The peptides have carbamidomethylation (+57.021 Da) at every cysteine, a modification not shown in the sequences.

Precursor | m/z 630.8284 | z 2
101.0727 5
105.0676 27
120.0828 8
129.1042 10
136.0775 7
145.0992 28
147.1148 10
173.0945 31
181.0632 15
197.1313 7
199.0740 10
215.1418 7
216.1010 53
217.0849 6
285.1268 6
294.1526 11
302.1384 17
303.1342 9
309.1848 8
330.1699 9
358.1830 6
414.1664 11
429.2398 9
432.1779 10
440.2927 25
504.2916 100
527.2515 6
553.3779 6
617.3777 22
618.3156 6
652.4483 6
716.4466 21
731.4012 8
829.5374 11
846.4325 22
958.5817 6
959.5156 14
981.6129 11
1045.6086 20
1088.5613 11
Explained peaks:
y1-H2O	129.1042
a2	145.0992
y1	147.1148
b2	173.0945
b3	302.1384
y5	618.3156
y6	731.4012
y7	846.4325
y8	959.5156
y9	1088.5613
Sequence: TAEIDLNDLEK
Assignment confidence: very high, 99%
Modifications: none
Mass error: +14.1 ppm
Peptide ends: one end was not made by the enzyme
Stretches of unproven order: T1-A2, N7-E10

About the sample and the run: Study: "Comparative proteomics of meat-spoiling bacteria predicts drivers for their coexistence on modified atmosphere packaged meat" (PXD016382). The sample: material: bacterial cells; medium: meat simulation medium; time: exponential growth phase. The proteins were cleaved with trypsin. The peptide ions were fragmented by HCD; the mass spectrometer was Q Exactive HF-X.